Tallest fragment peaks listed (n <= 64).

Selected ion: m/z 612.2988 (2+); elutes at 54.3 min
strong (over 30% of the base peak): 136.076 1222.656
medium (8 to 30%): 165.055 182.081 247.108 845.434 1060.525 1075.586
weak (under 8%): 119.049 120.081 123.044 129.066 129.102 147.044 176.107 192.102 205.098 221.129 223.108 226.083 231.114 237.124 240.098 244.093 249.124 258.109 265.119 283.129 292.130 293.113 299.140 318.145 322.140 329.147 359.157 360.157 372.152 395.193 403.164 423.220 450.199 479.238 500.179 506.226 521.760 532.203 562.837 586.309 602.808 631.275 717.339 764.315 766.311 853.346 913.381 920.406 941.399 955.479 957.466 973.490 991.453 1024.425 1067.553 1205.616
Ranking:
- YSQKMRFTY: high, 99%
Mods: none; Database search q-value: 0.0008; Protein's organism: Homo sapiens
Annotation: 120.081 imm. F, 136.076 imm. Y, 182.081 y1, 223.108 a2, 265.119 y2-H2O, 283.129 y2, 423.220 y6(2+), 521.760 b8(2+), 717.339 y5, 845.434 y6, 955.479 y7-H2O, 973.490 y7, 1060.525 y8

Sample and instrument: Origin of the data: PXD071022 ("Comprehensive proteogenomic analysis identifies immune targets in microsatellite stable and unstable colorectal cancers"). Species: Homo sapiens. Sample conditions: material: primary tumor tissue (colon); clinical group: colorectal adenocarcinoma; extract: HLA class I peptides (W6/32 immunoprecipitation). Measurement was carried out with no protease digestion. Measured on Orbitrap Ascend.